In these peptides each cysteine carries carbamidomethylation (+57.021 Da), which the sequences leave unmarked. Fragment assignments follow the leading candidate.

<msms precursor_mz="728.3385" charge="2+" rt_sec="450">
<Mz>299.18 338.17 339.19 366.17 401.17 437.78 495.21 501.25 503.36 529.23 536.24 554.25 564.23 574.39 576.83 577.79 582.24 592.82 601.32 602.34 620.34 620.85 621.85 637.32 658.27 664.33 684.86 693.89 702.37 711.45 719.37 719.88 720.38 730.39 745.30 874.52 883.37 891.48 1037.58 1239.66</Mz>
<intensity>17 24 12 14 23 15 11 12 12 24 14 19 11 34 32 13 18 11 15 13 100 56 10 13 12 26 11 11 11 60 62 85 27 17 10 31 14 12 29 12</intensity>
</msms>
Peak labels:
mz,ion
503.36,y4
574.39,y5
711.45,y6
874.52,y7
437.78,y7^2
1037.58,y8
576.83,y9^2
1239.66,y10
620.34,y10^2
684.86,y11^2
582.24,b5
745.30,b6
401.17,b4-H2O
564.23,b5-H2O
554.25,a5
719.37,parent-H2O^2
First choice: SESDYYHAEVKK, firm, 99%
Mods: none; Elemental formula: C64H94N16O23; Monoisotopic mass: 1454.6678 Da; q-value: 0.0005; Protein match: Protein CCC1 (CCC1, P47818); Location: 156-167; Taxon: Saccharomyces cerevisiae; Neutral mass: 1454.662 Da

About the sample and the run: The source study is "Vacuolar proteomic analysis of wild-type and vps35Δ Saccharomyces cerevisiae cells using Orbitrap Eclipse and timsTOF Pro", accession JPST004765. The sample was taken from Saccharomyces cerevisiae. Sample conditions: strain: BY4741; material: isolated vacuoles; genotype: wild type; time: stationary phase. For digestion, trypsin was used. Fragment tolerance: 0.5 m/z.